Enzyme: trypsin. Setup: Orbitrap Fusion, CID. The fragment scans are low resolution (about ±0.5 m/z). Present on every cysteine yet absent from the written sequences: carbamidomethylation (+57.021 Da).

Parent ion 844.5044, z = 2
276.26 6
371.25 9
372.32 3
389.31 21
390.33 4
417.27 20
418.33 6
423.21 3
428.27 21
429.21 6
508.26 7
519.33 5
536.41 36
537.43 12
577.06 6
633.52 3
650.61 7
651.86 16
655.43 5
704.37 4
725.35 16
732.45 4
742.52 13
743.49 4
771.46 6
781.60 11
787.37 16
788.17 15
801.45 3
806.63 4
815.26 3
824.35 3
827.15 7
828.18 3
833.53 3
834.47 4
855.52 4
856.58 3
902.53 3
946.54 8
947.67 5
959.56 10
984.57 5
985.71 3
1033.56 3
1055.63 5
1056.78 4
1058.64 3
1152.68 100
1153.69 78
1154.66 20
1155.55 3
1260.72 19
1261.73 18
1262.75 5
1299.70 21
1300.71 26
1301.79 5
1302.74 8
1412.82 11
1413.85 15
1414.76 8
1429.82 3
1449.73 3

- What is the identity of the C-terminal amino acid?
  Lysine (K)

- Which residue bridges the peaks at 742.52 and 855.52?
  Gap of 113.00 observed, consistent with residue mass 113.08 for leucine or isoleucine (L/I).

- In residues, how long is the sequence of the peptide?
  A total of 16 residues.

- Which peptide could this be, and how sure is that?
  FKLFPAEISGGIPALK
Posterior probability: 0.99

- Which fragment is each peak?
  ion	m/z
b2+	276.26
b3-H2O+	371.25
b3+	389.31
b3+ M+1	390.33
y4+	428.27
y4+ M+1	429.21
b4-NH3+	519.33
b4+	536.41
b4+ M+1	537.43
y12++	577.06
b5+	633.52
y13++	650.61
y7+	655.43
b6+	704.37
y8-NH3+	725.35
y8+	742.52
y8+ M+1	743.49
b7+	833.53
y9+	855.52
y9+ M+1	856.58
b8+	946.54
b8+ M+1	947.67
y10+	984.57
y10+ M+1	985.71
b9+	1033.56
y11+	1055.63
y11+ M+1	1056.78
y12+	1152.68
y12+ M+1	1153.69
b12+	1260.72
b12+ M+1	1261.73
y13+	1299.70
y14+	1412.82